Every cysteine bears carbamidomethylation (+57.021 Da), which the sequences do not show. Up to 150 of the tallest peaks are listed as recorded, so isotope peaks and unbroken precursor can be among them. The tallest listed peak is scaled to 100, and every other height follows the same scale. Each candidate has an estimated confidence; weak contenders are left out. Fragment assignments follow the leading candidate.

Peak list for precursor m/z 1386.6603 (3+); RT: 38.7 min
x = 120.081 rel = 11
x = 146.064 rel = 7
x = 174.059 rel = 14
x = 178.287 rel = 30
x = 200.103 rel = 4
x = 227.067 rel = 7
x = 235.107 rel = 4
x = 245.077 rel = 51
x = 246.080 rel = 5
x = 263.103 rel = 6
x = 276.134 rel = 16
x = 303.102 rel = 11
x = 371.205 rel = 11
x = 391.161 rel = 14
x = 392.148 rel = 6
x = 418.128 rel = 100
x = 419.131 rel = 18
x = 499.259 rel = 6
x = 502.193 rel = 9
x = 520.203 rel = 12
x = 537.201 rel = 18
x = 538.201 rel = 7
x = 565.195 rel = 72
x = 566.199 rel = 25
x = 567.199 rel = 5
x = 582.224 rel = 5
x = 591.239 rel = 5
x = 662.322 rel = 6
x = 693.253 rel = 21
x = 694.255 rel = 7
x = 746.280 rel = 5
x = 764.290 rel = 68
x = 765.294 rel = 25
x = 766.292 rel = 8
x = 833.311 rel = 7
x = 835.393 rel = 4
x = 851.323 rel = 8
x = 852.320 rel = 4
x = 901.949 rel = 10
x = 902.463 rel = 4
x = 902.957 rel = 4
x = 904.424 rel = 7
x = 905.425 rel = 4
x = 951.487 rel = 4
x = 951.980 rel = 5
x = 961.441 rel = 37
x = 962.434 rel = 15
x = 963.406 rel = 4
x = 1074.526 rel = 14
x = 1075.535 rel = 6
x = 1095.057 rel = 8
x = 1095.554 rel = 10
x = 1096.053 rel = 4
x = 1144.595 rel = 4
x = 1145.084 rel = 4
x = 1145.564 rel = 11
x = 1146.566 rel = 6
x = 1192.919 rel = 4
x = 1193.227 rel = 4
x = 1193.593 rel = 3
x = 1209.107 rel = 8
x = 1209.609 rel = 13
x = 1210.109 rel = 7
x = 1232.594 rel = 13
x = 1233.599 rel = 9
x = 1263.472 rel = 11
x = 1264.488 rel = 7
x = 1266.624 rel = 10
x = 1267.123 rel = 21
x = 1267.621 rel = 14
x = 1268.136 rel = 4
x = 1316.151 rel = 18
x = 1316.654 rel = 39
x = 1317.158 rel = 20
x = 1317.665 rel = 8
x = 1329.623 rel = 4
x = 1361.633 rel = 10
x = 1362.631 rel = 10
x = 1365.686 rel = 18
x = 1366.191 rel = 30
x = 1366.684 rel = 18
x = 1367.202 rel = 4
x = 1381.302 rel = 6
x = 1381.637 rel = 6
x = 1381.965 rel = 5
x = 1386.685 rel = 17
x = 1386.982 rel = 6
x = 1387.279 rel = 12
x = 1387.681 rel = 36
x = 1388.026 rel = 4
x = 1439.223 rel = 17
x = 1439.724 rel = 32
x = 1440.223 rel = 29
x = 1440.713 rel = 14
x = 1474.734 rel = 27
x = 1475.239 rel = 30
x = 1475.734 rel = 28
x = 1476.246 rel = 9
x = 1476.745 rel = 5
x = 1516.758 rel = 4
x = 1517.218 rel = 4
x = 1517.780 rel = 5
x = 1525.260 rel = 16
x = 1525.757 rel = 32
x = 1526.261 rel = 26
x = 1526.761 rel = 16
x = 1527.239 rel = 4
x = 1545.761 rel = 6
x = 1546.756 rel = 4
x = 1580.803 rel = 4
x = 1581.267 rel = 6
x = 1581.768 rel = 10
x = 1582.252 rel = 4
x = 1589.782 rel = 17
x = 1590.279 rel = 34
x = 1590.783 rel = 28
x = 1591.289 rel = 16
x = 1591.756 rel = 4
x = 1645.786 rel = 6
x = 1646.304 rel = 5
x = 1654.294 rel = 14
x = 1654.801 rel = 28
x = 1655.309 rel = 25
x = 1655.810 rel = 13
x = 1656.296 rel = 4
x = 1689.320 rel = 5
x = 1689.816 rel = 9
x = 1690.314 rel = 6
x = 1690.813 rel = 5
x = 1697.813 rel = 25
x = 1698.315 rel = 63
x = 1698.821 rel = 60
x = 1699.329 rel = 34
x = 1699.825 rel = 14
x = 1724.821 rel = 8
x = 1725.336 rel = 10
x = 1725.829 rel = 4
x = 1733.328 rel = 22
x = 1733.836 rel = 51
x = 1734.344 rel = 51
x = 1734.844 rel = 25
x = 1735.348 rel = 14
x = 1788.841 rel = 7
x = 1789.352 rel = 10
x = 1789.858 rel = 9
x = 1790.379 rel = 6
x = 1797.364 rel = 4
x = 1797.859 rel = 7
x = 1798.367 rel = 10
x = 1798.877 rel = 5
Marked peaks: imm F (120.081); a1+ (146.064); b1+ (174.059); int(QA) (200.103); int(ED-H2O) (227.067); int(AY) (235.107); int(ED) (245.077); int(ED) M+1 (246.080); int(DF) (263.103); int(FQ) (276.134); b2+ (303.102); y3+ (371.205); int(DFQ) (391.161); b3+ (418.128); b3+ M+1 (419.131); y4+ (499.259); int(EDFQ) (520.203); a4+ (537.201); a4+ M+1 (538.201); b4+ (565.195); b4+ M+1 (566.199); b4+ M+2 (567.199); y5+ (662.322); b5+ (693.253); b5+ M+1 (694.255); b6-H2O+ (746.280); b6+ (764.290); b6+ M+1 (765.294); b6+ M+2 (766.292); b7-H2O+ (833.311); b7+ (851.323); b7+ M+1 (852.320); y17++ (901.949); y8+ (904.424); y8+ M+1 (905.425); y18++ (951.487); y9+ (961.441); y10+ (1074.526); y10+ M+1 (1075.535); y21++ (1095.057); y21++ M+1 (1095.554); y21++ M+2 (1096.053); y22++ (1144.595); y11+ (1145.564); y11+ M+1 (1146.566); y23++ (1209.107); y23++ M+1 (1209.609); y23++ M+2 (1210.109); y12+ (1232.594); y12+ M+1 (1233.599); b11-H2O+ (1263.472); y24++ (1266.624); y24++ M+1 (1267.123); y24++ M+2 (1267.621); y25++ (1316.151); y25++ M+1 (1316.654); y25++ M+2 (1317.158); y25++ M+3 (1317.665); y13+ (1361.633); y13+ M+1 (1362.631); y26++ (1365.686); y26++ M+1 (1366.191); y26++ M+2 (1366.684); y27++ (1439.223); y27++ M+1 (1439.724); y27++ M+2 (1440.223); y27++ M+3 (1440.713); y14+ (1474.734); y14+ M+1 (1475.734); y14+ M+2 (1476.745); y29-NH3++ (1516.758); y29++ (1525.260); y29++ M+1 (1525.757); y29++ M+2 (1526.261); y29++ M+3 (1526.761); y15+ (1545.761); y15+ M+1 (1546.756); y30-H2O++ (1580.803); y30-NH3++ (1581.267); y30-NH3++ M+1 (1581.768); y30++ (1589.782); y30++ M+1 (1590.279); y30++ M+2 (1590.783); y30++ M+3 (1591.289); y31-NH3++ (1645.786); y31++ (1654.294); y31++ M+1 (1654.801); y31++ M+2 (1655.309); y31++ M+3 (1655.810); y32-NH3++ (1689.320); y32-NH3++ M+1 (1689.816); y32-NH3++ M+2 (1690.314); y32-NH3++ M+3 (1690.813); y32++ (1697.813); y32++ M+1 (1698.315); y32++ M+2 (1698.821); y32++ M+3 (1699.329); y33-NH3++ (1724.821); y33-NH3++ M+1 (1725.336); y33-NH3++ M+2 (1725.829); y33++ (1733.328); y33++ M+1 (1733.836); y33++ M+2 (1734.344); y33++ M+3 (1734.844); y34-NH3++ (1788.841); y34-NH3++ M+1 (1789.352); y34-NH3++ M+2 (1789.858); y34++ (1797.364); y34++ M+1 (1797.859); y34++ M+2 (1798.367); y34++ M+3 (1798.877)
Peptide call: (+42.01)-MEDFQASEETAFVVDEVSSIVKEAIESAIGGNAYQHSK
Probability correct: 99%
Mods: acetylation on the N-terminus | Elemental formula: C180H277N45O66S | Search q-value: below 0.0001 | Residues the ladder does not order: T10-A11, S18-I20, K22-E23, G31-A33, H36-K38

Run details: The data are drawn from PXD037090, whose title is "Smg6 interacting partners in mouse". organism=Mus musculus. The sample: material: chromatoid body from testis; genotype: control (Smg6 floxed, Ngn3-Cre negative); extract: DDX4 immunoprecipitation (chromatoid body isolation). Digested with trypsin. Mass spectrometer: LTQ Orbitrap Elite. Fragmentation method: HCD.